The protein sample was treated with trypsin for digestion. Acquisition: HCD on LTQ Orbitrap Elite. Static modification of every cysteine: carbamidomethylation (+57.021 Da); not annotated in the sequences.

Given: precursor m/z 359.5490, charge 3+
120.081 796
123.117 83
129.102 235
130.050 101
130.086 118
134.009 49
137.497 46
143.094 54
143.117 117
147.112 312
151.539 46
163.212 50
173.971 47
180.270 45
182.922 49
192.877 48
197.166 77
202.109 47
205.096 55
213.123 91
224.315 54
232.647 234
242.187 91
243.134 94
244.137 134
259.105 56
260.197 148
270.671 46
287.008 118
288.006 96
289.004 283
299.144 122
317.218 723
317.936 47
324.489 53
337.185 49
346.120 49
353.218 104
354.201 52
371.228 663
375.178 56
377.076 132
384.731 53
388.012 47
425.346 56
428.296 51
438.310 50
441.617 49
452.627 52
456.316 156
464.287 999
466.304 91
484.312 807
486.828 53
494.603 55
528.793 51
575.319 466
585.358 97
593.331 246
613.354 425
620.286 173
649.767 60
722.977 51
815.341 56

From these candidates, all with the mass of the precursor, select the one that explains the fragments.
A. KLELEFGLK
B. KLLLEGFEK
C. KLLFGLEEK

A fits best.

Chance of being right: 0.99
Fragment ions:
y4	464.287
b4	484.312
Imm-F	120.081
y3	317.218
b3	371.228
y5-H2O	575.319
b5	613.354
y1	147.112
y5	593.331
y1-H2O	129.102
y4(2+)	232.647
a4	456.316
y2	260.197
y1-NH3	130.086
b3-H2O	353.218
a5	585.358
internal LE	243.134
b4-H2O	466.304
b2	242.187
internal FG	205.096
b3-NH3	354.201